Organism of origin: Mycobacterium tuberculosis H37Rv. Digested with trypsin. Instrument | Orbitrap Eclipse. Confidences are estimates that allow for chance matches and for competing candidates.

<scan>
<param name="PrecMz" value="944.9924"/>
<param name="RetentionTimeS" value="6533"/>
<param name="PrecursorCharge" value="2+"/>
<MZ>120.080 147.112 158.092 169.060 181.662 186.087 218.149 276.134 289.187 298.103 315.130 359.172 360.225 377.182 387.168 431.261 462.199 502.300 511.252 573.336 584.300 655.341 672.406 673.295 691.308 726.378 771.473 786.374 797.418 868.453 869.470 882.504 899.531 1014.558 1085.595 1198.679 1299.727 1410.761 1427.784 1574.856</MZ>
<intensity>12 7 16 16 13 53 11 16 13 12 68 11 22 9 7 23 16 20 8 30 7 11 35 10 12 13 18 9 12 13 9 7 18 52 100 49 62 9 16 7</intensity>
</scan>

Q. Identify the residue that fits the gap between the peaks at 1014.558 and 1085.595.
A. The match is alanine (A): gap 71.037, residue mass 71.037.

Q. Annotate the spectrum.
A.
ion	m/z
y1	147.11
y2	218.15
y3	289.19
y4	360.23
y5	431.26
y6	502.30
y7	573.34
y8	672.41
y9	771.47
y10	899.53
y11	1014.56
y12	1085.60
y13	1198.68
y14	1299.73
y15	1427.78
y16	1574.86
b2	186.09
b3	315.13
b4	462.20
b6	691.31
y10-NH3	882.50
y15-NH3	1410.76
b2-NH3	169.06
b3-NH3	298.10
b6-H2O	673.30
b7-H2O	786.37
a2	158.09
FQ internal	276.13
FQT-H2O internal	359.17
FQT internal	377.18
imm(F)	120.08

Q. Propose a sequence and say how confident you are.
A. {"NAEFQTLADQVVAAAAAAK": "99%"}

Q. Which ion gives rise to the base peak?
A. Peak at m/z 1085.595, assigned y12: the last 12 residues (ADQVVAAAAAAK), charge 1+.

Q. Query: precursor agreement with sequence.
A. Error in ppm: +0.6 (calculated m/z 944.9918).